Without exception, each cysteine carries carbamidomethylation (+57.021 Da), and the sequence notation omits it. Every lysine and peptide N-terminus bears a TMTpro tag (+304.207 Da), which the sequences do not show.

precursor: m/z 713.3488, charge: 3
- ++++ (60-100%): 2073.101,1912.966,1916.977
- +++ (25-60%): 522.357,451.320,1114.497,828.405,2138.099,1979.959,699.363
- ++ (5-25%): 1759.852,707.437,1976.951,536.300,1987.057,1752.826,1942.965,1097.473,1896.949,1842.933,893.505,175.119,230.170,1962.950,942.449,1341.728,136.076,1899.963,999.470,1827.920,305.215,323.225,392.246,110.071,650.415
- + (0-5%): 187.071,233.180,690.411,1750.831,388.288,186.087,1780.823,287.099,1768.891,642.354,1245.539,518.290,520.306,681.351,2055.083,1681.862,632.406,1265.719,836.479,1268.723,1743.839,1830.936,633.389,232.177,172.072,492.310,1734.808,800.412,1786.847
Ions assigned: 451.32 [y1]; 522.36 [y2]; 650.42 [y3]; 707.44 [y4]; 836.48 [y5]; 893.51 [y6]; 392.25 [b1]; 536.30 [b3]; 699.36 [b4]; 828.41 [b5]; 942.45 [b6]; 999.47 [b7]; 1114.50 [b8]; 1245.54 [b9]; 632.41 [y3-H2O]; 633.39 [y3-NH3]; 690.41 [y4-NH3]; 518.29 [b3-H2O]; 681.35 [b4-H2O]; 1097.47 [b8-NH3]; 800.41 [a5]; 287.10 [int(NGD)]; 136.08 [immonium Y]; 305.22 [intact tag]
Possible identities:
- SGSYENGDMGEGQAK | 99%
Mods: only the fixed ones
Formula: C76[13C]14H142N20[15N]4O33S
Monoisotopic mass: 2137.0243 Da
Protein: Inositol 1,4,5-trisphosphate-gated calcium channel ITPR2 (Itpr2, P29995)
Location: 1133-1147
Organism: Rattus norvegicus
Precursor neutral mass: 2137.025 Da
Order not fixed by the main ion series: G2-S3

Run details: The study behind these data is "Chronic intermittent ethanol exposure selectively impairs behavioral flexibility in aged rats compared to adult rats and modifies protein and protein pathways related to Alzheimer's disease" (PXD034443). The sample was sourced from Rattus norvegicus. Sample conditions: material: hippocampus; time: aged (70 weeks old at start); tmt mix: ethanol gavage and water gavage rats; fraction: 14. Digestion: trypsin. The data come from Q Exactive HF.